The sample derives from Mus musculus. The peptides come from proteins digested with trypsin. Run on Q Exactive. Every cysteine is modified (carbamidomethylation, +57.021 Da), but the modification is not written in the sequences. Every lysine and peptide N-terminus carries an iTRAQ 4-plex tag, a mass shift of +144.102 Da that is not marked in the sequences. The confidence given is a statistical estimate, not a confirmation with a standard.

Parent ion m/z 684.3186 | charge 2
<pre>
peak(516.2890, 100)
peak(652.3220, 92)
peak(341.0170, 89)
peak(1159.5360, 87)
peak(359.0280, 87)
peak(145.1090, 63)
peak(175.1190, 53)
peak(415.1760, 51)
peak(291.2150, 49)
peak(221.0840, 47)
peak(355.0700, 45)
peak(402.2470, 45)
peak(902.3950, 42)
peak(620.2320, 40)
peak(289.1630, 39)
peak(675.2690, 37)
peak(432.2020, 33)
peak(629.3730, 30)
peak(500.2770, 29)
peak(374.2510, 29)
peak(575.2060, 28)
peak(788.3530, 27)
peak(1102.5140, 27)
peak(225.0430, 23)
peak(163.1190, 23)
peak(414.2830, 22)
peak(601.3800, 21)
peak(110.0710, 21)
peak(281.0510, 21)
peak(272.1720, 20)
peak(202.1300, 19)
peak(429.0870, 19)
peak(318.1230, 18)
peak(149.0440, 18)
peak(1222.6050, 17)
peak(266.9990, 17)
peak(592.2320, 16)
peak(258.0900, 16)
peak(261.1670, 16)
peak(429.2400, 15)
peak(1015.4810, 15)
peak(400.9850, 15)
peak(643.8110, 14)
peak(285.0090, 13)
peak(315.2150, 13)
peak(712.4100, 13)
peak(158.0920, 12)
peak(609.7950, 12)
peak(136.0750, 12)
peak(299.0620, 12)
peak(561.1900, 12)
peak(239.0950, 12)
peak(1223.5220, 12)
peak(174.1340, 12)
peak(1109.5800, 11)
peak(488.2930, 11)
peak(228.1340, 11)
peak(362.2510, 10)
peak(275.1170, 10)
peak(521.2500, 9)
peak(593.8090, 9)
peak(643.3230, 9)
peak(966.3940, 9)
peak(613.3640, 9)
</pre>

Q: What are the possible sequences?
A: GSLNIM[+15.9949]CPCR 99%

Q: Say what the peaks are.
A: 175.12 [y1 +R], 432.20 [y3 +PC], 592.23 [y4 +C], 966.39 [y7 +NIM[+15.9949]], 202.13 [b1 +G], 289.16 [b2 +S], 402.25 [b3 +L], 516.29 [b4 +N], 629.37 [b5 +I], 158.09 [y1-NH3], 318.12 [y2-NH3], 415.18 [y3-NH3], 575.21 [y4-NH3], 675.27 [y5-CH4SO], 788.35 [y6-CH4SO], 902.40 [y7-CH4SO], 1102.51 [y9-CH4SO], 712.41 [b6-CH4SO], 1015.48 [b8-H2O], 174.13 [a1], 261.17 [a2], 374.25 [a3], 488.29 [a4], 601.38 [a5], 652.32 [parent-CH4SO^2], 145.11 [whole tag]

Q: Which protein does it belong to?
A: Colipase-like protein 2 (Clpsl2, Q3UW21), residues 74 to 83.

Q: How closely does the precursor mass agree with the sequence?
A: theoretical_mz=684.3212; error=-3.7 ppm.

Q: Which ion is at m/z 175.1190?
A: m/z: 175.1190 | Ion: y1 | Description: the last residue (R), charge 1+